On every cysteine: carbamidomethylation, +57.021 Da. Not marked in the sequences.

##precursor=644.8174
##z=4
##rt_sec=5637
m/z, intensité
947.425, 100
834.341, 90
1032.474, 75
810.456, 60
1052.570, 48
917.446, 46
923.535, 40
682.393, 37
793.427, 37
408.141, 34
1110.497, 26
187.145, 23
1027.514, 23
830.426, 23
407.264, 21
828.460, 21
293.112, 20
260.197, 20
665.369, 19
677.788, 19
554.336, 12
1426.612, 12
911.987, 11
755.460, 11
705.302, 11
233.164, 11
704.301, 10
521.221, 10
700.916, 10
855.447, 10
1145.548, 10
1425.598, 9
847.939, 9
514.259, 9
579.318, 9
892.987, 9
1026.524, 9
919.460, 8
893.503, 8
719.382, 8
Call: MNRTDSEIYEDAVELQQFFIK - 99%
PTMs: none | Intensity explained: 65% | Cleavages seen: 13 of 20 | Source protein: Protein polybromo-1 (PBRM1, Q86U86) | Taxon: Homo sapiens | Residues the ladder does not order: M1-S6, E10-D11, I20-K21
What each peak is: 947.425 [b8]; 834.341 [b7]; 810.456 [y6]; 1052.570 [y8]; 923.535 [y7]; 682.393 [y5]; 793.427 [y6-NH3]; 408.141 [internal YED]; 1110.497 [b9]; 407.264 [y3]; 293.112 [internal YE]; 260.197 [y2]; 665.369 [y5-NH3]; 677.788 [b11++]; 554.336 [y4]; 1426.612 [b12 M+1]; 705.302 [b6]; 704.301 [b12-H2O++]; 521.221 [internal IYED]; 1425.598 [b12]

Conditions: In terms of species, the sample is from Homo sapiens. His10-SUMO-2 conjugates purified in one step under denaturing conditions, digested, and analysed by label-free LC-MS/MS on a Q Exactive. The sample: strain: U2OS; treatment: hydroxyurea; time: 24 h; extract: His10-SUMO-2 conjugate purification (denaturing). Digestion enzyme: trypsin. These are HCD spectra.